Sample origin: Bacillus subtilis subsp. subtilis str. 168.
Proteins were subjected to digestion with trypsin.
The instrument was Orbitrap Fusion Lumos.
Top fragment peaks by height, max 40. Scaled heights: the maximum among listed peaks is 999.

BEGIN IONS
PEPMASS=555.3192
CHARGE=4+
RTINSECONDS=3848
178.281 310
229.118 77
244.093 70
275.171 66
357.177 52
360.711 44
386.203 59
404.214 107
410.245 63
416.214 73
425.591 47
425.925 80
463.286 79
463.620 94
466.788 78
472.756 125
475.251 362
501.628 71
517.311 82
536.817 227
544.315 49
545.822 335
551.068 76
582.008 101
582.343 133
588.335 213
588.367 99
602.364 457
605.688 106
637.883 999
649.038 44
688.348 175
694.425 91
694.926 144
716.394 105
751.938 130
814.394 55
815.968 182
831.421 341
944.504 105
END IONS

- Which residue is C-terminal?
  K = lysine.

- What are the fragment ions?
    275.171 y2
  404.214 y3
  475.251 y4
  588.335 y5
  716.394 y6
  831.421 y7
  416.214 y7 2+
  944.504 y8
  472.756 y8 2+
  360.711 b6 2+
  410.245 b7 2+
  466.788 b8 2+
  517.311 b9 2+
  545.822 b10 2+
  602.364 b11 2+
  637.883 b12 2+
  425.591 b12 3+
  694.425 b13 2+
  463.286 b13 3+
  751.938 b14 2+
  501.628 b14 3+
  815.968 b15 2+
  544.315 b15 3+
  582.008 b16 3+
  605.688 b17 3+
  386.203 y3-H2O
  814.394 y7-NH3
  536.817 b10-H2O 2+
  551.068 parent-NH3 4+
  229.118 internal LD
  244.093 internal DQ
  357.177 internal LDQ
  463.620 b13 3+ isotope
  582.343 b16 3+ isotope
  694.926 b13 2+ isotope

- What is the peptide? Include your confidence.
  REIIHAVLTGLALDQLAEQK (prob. 0.99)

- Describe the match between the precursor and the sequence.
  Error -0.2 ppm vs. calculated m/z 555.3193.